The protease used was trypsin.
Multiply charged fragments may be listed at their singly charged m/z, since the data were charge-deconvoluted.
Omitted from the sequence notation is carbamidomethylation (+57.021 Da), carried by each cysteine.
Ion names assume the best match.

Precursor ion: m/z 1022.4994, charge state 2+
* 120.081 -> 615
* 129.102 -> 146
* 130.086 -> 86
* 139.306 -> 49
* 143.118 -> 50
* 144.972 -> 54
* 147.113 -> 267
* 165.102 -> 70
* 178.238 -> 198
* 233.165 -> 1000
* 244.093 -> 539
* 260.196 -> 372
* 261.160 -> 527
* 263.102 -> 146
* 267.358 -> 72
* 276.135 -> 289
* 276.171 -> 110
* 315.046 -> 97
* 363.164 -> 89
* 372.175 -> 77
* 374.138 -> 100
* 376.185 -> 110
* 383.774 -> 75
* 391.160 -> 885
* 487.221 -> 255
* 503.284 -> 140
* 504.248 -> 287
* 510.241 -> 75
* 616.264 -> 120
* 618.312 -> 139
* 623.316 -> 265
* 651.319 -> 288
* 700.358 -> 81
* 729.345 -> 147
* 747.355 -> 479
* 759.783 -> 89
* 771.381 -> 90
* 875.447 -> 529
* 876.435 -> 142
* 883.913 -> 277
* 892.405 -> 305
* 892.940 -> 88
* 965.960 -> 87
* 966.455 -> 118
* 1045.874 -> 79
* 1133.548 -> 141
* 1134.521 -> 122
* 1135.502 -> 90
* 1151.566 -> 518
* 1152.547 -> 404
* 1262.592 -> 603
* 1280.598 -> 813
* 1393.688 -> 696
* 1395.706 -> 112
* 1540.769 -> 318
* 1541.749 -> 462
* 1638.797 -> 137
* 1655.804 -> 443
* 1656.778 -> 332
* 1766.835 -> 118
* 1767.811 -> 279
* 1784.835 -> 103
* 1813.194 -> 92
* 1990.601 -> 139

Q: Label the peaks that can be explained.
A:
y1 +K: 147.113
y2 +L: 260.196
y4 +NE: 503.284
y5 +D: 618.312
y6 +E: 747.355
y7 +K: 875.447
y9 +EF: 1151.566
y10 +E: 1280.598
y11 +L: 1393.688
y12 +F: 1540.769
y13 +D: 1655.804
y15++ +FQ: 965.960
b2 +LF: 261.160
b4 +QD: 504.248
b5 +F: 651.319
b14: 1784.835
y1-H2O: 129.102
y1-NH3: 130.086
y6-H2O: 729.345
y9-H2O: 1133.548
y9-NH3: 1134.521
y10-H2O: 1262.592
y14-NH3: 1766.835
b4-NH3: 487.221
b9-NH3: 1152.547
b14-H2O++: 883.913
a2: 233.165
internal QD: 244.093
internal DF: 263.102
internal FQ: 276.135
internal FK: 276.171
internal LEE: 372.175
internal DFL: 376.185
internal FQD: 391.160
imm(F): 120.081
y15++ 13C: 966.455

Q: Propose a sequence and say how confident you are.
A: LFQDFLEEFKEDNELK (99%)

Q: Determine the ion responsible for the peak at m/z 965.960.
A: The signal at m/z 965.960 corresponds to y15++, namely the last 15 residues (FQDFLEEFKEDNELK), charge 2+.

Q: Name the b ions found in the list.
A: b2, b4, b5 and b14.